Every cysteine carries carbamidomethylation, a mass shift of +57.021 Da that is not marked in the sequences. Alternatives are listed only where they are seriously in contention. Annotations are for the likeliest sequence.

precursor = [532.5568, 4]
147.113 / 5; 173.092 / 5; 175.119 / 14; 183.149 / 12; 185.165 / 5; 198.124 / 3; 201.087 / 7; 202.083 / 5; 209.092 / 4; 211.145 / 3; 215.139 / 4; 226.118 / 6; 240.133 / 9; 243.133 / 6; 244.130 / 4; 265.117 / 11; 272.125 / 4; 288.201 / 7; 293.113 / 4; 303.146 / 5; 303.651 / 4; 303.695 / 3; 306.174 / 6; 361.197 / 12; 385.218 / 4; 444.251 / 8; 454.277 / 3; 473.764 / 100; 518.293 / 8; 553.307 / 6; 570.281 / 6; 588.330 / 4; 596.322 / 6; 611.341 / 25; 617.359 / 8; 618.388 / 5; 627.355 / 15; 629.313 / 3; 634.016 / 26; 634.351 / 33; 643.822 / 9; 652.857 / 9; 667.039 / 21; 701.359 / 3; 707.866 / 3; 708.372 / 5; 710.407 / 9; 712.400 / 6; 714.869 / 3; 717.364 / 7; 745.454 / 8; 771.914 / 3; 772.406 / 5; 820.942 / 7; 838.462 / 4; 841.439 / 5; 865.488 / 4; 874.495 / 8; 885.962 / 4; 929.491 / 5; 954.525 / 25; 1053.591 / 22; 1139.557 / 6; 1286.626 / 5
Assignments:
175.119: y1 +R
627.355: y6
473.764: y8^2 +YR
444.251: y11^3 +RLD
553.307: y14^3 +VID
596.322: y15^3 +E
634.016: y16^3 +L
667.039: y17^3 +V
929.491: y8-17
714.869: y12-17^2
820.942: y14-17^2
211.145: b2-17
385.218: internal IDR
634.351: y16^3+i
Interpretation: KVLEVIDRLDYRPNAVAR
Reliability: fairly high, 90%
PTMs: none; Calculated monoisotopic mass: 2126.1960 Da; Error: +1.0 ppm; Organism: Streptococcus mutans; Observed mass: 2126.198 Da

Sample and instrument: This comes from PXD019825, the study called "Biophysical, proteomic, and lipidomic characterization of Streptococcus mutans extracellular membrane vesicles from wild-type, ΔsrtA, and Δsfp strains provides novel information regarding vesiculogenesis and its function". In terms of species, the sample is from Streptococcus mutans serotype C. The sample: material: cytoplasmic membrane; medium: Terleckyj defined medium; genotype: wild type. Digestion was done with trypsin. Recorded on Q Exactive HF.